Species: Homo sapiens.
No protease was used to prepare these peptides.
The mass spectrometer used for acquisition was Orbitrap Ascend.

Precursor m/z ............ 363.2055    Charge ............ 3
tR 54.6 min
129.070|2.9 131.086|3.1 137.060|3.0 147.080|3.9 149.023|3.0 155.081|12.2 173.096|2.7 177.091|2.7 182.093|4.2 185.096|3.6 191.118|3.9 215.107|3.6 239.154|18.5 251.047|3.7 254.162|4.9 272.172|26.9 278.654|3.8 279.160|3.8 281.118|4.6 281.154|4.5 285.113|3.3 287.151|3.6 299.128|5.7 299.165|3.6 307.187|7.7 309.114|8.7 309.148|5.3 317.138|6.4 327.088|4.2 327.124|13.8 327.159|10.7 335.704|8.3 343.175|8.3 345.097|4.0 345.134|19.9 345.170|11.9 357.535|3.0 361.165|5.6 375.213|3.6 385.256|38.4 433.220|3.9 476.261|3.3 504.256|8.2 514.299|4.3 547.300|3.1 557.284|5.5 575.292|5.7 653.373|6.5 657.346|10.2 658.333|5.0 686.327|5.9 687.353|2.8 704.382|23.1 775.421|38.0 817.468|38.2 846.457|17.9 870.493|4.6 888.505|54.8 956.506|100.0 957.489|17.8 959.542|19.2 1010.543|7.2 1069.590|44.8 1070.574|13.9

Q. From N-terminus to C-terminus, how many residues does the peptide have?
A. Peptide length = 9 residues.

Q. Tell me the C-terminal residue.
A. L/I = leucine or isoleucine.

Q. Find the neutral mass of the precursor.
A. With 1.00728 as the proton mass, (m/z − 1.00728) × 3 = 1086.595 Da.

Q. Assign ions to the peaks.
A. b2-18 = 182.093, internal PR = 254.162, b5-18^2 = 278.654, y5^2 = 335.704, b6-18^2 = 343.175, internal AFR = 375.213, y3 = 385.256, internal FRE = 433.220, internal AFRE = 504.256, y4 = 514.299, b5-17 = 557.284, y5-17 = 653.373, b6-17 = 686.327, y6 = 817.468, y7-18 = 870.493, y7 = 888.505, b8 = 956.506, y8 = 959.542

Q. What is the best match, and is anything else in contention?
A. QAAFREPRL
Probability: 0.99

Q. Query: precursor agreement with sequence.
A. Calculated m/z 363.2051 implies an error of +1.1 ppm.

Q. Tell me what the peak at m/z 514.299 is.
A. Assignment for m/z 514.299: y4, i.e. the last 4 residues (EPRL), charge 1+.

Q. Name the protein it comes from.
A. Small ribosomal subunit protein uS2 (RPSA, P08865), residues 113 to 121.